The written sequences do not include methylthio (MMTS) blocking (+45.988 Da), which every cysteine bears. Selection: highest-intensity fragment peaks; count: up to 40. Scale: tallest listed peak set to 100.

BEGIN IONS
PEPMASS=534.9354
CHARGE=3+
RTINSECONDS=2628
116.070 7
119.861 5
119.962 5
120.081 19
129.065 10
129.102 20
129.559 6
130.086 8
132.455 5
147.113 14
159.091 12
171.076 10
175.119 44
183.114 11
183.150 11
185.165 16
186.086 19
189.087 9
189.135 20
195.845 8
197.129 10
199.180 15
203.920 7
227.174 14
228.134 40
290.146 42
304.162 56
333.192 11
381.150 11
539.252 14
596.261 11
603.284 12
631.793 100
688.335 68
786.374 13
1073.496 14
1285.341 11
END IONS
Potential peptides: no reliable match
Observed mass: 1601.784 Da

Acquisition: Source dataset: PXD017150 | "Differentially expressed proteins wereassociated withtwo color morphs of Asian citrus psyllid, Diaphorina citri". This one is from Diaphorina citri. Proteolysis: trypsin. The instrument was Q Exactive.